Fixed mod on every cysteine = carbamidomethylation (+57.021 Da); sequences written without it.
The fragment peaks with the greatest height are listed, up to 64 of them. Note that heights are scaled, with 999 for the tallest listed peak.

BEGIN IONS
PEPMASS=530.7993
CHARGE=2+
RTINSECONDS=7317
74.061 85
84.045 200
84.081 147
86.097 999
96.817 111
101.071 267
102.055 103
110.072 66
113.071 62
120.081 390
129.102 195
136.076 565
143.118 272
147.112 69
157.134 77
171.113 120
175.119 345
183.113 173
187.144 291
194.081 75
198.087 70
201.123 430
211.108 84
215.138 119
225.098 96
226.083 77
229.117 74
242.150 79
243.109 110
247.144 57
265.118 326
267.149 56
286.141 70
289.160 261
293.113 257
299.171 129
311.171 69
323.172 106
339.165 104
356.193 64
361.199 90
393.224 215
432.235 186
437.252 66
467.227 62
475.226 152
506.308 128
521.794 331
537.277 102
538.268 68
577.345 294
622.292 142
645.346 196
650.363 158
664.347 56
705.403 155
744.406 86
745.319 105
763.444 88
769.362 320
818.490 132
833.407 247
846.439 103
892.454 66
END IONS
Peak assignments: 175.119 = y1, 393.224 = y3, 506.308 = y4, 577.345 = y5, 705.403 = y6, 818.490 = y7, 243.109 = b2, 356.193 = b3, 225.098 = b2-H2O, 226.083 = b2-NH3, 339.165 = b3-NH3, 467.227 = b4-NH3, 537.277 = b5-H2O, 650.363 = b6-H2O, 101.071 = a1, 521.794 = parent-H2O++, 84.045 = Imm-Q-NH3, 86.097 = Imm-L/I, 120.081 = Imm-F
ID: QNLQAIAFR
How sure: high, 99%
Bond coverage: 6 of 8

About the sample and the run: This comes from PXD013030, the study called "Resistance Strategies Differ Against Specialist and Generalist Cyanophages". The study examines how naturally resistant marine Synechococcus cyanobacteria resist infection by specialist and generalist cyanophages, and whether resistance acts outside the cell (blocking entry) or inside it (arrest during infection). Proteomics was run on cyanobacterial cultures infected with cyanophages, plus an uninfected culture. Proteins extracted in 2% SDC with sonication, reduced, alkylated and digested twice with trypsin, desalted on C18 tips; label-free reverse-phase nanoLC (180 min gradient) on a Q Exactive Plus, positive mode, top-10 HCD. Sample details: organism: Synechococcus; treatment: uninfected. Cleaved with trypsin. MS2 fragmentation method: HCD.